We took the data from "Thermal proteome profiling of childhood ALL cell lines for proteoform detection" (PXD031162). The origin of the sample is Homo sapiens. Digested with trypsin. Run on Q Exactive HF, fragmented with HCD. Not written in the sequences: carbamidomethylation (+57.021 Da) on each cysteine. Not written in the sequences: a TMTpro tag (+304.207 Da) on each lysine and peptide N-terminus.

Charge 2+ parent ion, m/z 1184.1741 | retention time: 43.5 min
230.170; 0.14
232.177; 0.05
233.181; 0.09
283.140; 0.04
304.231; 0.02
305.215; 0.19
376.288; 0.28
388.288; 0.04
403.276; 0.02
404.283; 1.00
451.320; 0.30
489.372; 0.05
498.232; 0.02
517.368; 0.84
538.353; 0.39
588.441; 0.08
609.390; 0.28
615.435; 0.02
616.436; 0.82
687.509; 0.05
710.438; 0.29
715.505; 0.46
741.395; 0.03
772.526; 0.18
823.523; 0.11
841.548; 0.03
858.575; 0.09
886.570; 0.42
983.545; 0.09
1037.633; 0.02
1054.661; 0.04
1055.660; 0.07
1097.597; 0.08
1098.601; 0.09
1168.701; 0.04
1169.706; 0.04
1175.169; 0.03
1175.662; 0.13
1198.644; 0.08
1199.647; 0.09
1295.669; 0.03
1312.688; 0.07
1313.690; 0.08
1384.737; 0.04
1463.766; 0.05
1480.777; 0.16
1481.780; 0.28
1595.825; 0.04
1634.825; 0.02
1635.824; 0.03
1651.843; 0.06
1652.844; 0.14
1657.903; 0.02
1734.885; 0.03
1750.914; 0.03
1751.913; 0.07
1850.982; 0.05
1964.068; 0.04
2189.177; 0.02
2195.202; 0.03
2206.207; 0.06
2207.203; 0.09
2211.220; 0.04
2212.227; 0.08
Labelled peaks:
internal NPA	283.140
whole tag	305.215
a1	376.288
b1	404.283
y1	451.320
a2	489.372
internal PANTN	498.232
b2	517.368
y2	538.353
a3	588.441
y3	609.390
b3	616.436
a4	687.509
y4	710.438
b4	715.505
b5	772.526
y5	823.523
a6	858.575
b6	886.570
y6	983.545
b8-NH3	1037.633
b8	1054.661
b8 isotope	1055.660
y7	1097.597
y7 isotope	1098.601
b9	1168.701
b9 isotope	1169.706
parent-NH3++	1175.169
parent-NH3++ isotope	1175.662
y8	1198.644
y8 isotope	1199.647
y9-NH3	1295.669
y9	1312.688
y9 isotope	1313.690
y11	1480.777
y11 isotope	1481.780
y13-NH3	1634.825
y13-NH3 isotope	1635.824
y13	1651.843
y13 isotope	1652.844
y14	1750.914
y14 isotope	1751.913
Likeliest peptide: VIVVGNPANTNCLTASK selected as M+1 - 90%
PTMs: only the fixed ones; Molecular formula: C90[13C]14H178N24[15N]4O31S; Calculated monoisotopic mass: 2365.3285 Da; Protein match: Malate dehydrogenase, cytoplasmic (MDH1, P40925); Residues: 126-142; Measured neutral mass: 2366.334 Da (M+1 peak); Stretches of unproven order: P7-A8